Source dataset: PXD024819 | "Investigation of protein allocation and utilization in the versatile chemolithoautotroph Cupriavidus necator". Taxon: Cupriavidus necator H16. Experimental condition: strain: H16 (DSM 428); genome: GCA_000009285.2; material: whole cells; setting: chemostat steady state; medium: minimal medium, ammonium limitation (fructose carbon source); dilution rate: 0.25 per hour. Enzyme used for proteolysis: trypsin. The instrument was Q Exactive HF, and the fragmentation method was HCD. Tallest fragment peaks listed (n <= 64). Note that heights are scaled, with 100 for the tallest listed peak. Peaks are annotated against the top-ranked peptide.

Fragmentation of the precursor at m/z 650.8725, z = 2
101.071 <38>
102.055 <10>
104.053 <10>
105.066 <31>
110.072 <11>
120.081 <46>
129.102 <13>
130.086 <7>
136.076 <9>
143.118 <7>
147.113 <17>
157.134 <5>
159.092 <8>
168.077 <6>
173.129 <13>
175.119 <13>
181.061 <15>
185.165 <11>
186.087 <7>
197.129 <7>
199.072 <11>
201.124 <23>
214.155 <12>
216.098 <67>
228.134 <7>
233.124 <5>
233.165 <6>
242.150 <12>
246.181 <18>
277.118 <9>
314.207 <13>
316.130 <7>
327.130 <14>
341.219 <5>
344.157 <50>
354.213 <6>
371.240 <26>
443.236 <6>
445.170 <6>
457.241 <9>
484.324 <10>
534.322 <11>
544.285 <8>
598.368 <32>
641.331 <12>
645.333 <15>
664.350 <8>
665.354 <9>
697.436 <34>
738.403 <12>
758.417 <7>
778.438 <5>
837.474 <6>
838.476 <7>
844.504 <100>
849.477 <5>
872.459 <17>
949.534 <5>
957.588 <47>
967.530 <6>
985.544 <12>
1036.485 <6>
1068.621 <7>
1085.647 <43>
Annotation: 101.071 (imm. Q); 120.081 (imm. F); 175.119 (y1); 197.129 (internal-PV); 199.072 (b2-17); 214.155 (internal-QI-28); 216.098 (b2); 228.134 (internal-NL); 242.150 (internal-QI); 327.130 (b3-17); 344.157 (b3); 354.213 (y3-17); 371.240 (y3); 457.241 (b4); 484.324 (y4); 598.368 (y5); 697.436 (y6); 844.504 (y7); 957.588 (y8); 1068.621 (y9-17); 1085.647 (y9)
What it could be:
  SQQIFVNLPVR (prob. 99%)
Formula: C59H97N17O16
Monoisotopic mass: 1299.7299 Da
Mass error: +0.4 ppm
Share of listed intensity explained: 58%
From protein: Glyoxalase/bleomycin resistance/extradiol dioxygenase family protein (gloA5, Q0JYY7)
Position in protein: 2-12
Species: Cupriavidus necator
Order not fixed by the main ion series: S1-Q2, P9-V10